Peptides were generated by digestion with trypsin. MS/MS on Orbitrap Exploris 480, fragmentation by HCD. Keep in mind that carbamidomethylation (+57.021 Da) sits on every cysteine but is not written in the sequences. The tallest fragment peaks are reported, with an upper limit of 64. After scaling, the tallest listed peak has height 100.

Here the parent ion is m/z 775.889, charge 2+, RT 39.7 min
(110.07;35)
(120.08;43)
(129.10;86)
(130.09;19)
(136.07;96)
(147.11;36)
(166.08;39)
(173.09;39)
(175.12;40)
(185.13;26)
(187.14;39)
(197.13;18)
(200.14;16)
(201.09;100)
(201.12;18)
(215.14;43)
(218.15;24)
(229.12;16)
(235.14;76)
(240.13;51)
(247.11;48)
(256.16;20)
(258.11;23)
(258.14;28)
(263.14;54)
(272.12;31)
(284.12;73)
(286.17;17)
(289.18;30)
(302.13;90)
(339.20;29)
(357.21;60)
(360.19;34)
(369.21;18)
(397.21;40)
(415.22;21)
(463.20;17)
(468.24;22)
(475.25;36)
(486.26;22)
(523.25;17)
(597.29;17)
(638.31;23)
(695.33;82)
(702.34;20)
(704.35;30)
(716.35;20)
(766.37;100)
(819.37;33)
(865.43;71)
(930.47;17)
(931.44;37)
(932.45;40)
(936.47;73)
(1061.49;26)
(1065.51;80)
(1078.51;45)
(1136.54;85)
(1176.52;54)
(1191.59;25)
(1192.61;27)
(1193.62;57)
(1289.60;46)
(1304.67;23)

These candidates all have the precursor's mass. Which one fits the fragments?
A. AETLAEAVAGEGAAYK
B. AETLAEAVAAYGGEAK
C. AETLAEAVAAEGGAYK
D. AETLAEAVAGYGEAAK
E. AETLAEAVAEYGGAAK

Answer: D, AETLAEAVAGYGEAAK.

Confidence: 99%
Matched peaks: 766.37 [y8], 201.09 [b2], 136.07 [imm(Y)], 302.13 [b3], 129.10 [y1-18], 1136.54 [y12], 695.33 [y7], 1065.51 [y11], 284.12 [b3-18], 936.47 [y10], 865.43 [y9], 215.14 [internal TL], 397.21 [b4-18], 187.14 [internal TL-28], 173.09 [a2], 147.11 [y1], 475.25 [y5], 272.12 [internal AEA], 289.18 [y3], 185.13 [internal LA], 218.15 [y2], 638.31 [y6], 258.11 [internal GEA], 486.26 [b5], 468.24 [b5-18], 415.22 [b4], 130.09 [y1-17], 197.13 [internal TL-18], 201.12 [y2-17], 286.17 [internal TLA], 200.14 [y2-18]